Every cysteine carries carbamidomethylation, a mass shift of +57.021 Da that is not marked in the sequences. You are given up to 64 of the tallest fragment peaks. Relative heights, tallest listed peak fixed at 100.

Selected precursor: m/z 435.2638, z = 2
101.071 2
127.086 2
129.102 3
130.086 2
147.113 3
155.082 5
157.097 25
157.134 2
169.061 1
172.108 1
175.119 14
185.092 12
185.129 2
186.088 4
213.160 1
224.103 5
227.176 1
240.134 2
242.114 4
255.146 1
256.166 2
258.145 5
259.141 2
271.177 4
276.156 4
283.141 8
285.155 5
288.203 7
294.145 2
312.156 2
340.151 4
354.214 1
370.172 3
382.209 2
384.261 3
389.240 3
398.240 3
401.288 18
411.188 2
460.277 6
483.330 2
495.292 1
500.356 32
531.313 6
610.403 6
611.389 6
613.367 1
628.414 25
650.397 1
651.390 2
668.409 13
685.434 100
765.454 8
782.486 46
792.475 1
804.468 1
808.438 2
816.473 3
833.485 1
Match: SPGQVLLR (99%)
Modified residues: none; Elemental formula: C38H68N12O11; Precursor error: -0.0 ppm; Matched intensity: 81%; Cleavages seen: 7 of 7; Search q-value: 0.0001; Order not shown by the fragments: none
Ion assignments: y1 at 175.12 | y2 at 288.20 | y3 at 401.29 | y4 at 500.36 | y5 at 628.41 | y6 at 685.43 | y7 at 782.49 | b2 at 185.09 | b3 at 242.11 | b4 at 370.17 | y2-NH3 at 271.18 | y3-NH3 at 384.26 | y4-NH3 at 483.33 | y5-NH3 at 611.39 | y6-NH3 at 668.41 | b3-H2O at 224.10 | a2 at 157.10 | internal-PG-CO at 127.09 | internal-PG at 155.08 | internal-GQ at 186.09 | internal-VL at 213.16 | internal-LL at 227.18 | internal-PGQ at 283.14 | internal-GQV at 285.16 | internal-PGQV at 382.21 | internal-GQVL at 398.24 | internal-PGQVL at 495.29 | Imm-Q at 101.07

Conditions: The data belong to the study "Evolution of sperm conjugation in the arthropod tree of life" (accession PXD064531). The sample: organism: Cuerna striata; material: spermatostyles (pooled from several males); extract: SDS-PAGE gel slice, in-gel tryptic digest; fraction: gel slice 3. Proteins were subjected to digestion with trypsin. Measured on Orbitrap Fusion Lumos.